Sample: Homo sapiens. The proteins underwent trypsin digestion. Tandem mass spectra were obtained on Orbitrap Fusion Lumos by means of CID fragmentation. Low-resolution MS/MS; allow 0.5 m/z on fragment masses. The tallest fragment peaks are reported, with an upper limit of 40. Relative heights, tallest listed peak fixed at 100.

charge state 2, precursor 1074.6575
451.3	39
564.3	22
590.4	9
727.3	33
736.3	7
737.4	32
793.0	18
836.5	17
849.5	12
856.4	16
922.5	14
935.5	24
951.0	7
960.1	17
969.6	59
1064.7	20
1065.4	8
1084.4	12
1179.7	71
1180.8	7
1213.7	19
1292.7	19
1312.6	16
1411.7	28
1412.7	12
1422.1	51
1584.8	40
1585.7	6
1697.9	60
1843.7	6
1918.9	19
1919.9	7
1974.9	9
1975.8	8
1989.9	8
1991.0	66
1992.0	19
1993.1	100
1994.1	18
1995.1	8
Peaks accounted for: y1+ (451.3), y2+ (564.3), b5++ (590.4), y3+ (727.3), b1+ (737.4), b8++ (793.0), b2+ (836.5), b9++ (849.5), y4+ (856.4), b3+ (935.5), y5+ (969.6), b4+ (1064.7), y6+ (1084.4), b5+ (1179.7), b5+ M+1 (1180.8), y7+ (1213.7), b6+ (1292.7), y8+ (1312.6), y9+ (1411.7), y9+ M+1 (1412.7), b8+ (1584.8), b8+ M+1 (1585.7), b9+ (1697.9)
What it could be: {"[TMTpro]-K[TMTpro]VVEDIEYLK[TMTpro]": "99%"}
Chemical formula: C81[13C]21H169N15[15N]6O27
Calculated mass: 2147.3023 Da
Precursor mass error: -0.9 ppm
Bonds covered: 9 of 9
From protein: NADH dehydrogenase [ubiquinone] 1 alpha subcomplex subunit 10, mitochondrial (NDUFA10, O95299)
Protein positions: 268-277
Observed mass: 2147.300 Da
Order not shown by the fragments: none